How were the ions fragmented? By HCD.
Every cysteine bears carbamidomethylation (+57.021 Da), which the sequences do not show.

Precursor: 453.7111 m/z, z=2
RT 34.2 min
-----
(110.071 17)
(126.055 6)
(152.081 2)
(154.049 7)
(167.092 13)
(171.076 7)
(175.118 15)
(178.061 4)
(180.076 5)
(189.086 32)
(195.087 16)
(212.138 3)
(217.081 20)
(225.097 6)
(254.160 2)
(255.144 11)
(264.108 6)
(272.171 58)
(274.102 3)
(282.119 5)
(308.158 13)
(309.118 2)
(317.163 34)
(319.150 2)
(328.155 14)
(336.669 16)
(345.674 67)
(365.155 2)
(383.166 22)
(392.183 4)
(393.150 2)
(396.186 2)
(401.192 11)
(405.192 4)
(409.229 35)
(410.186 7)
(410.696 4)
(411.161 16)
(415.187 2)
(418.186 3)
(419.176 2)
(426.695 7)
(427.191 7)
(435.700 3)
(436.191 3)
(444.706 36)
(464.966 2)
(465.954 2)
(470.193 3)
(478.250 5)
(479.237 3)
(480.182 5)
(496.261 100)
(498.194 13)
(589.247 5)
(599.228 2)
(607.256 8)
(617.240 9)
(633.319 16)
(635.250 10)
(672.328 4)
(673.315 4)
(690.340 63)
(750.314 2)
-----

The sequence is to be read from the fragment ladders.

The precursor appears at m/z 453.7111 with charge 2+; its neutral mass is 905.408 Da.

y-ion ladder, read starting at the C-terminus, from H2O plus a proton (19.018):
y1 175.118: +156.100 = R
y2 272.171: +97.053 = P
y3 409.229: +137.058 = H
y4 496.261: +87.032 = S
y5 633.319: +137.058 = H
y6 690.340: +57.021 = G
Last y -> MH+ (whole peptide): 216.07 = maybe D + T, or E + S; order not shown

With a proton (1.007) as the starting point, the b ladder from the N-terminus reads:
b2 217.081: +216.074 = maybe D + T, or E + S; order not shown
b3 274.102: +57.021 = G
b4 411.161: +137.059 = H
b5 498.194: +87.033 = S
b6 635.250: +137.056 = H
Last b -> MH+ - H2O (whole peptide): 253.15 = maybe P + R; order not shown

These steps get as far as [216.074]GHSHPR, leaving the gaps open.

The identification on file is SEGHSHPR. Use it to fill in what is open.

SE weighs 216.075, for the gap of 216.074.
Calculated mass 905.410 Da; observed 905.408 Da.

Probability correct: 99%
Assignments: y1 (175.118) | y2 (272.171) | y3 (409.229) | y4 (496.261) | y5 (633.319) | y5^2 (317.163) | y6 (690.340) | y6^2 (345.674) | b2 (217.081) | b3 (274.102) | b4 (411.161) | b5 (498.194) | b6 (635.250) | y2-H2O (254.160) | y2-NH3 (255.144) | y4-H2O (478.250) | y4-NH3 (479.237) | y5-H2O^2 (308.158) | y6-H2O (672.328) | y6-NH3 (673.315) | y6-H2O^2 (336.669) | y7-H2O^2 (401.192) | b4-H2O (393.150) | b5-H2O (480.182) | b6-H2O (617.240) | a2 (189.086) | a4 (383.166) | a6 (607.256) | prec-H2O^2 (444.706) | internal GH-CO (167.092) | internal GH (195.087) | internal HS (225.097) | internal GHS-H2O (264.108) | internal GHS (282.119) | internal GHSH (419.176) | imm. H (110.071)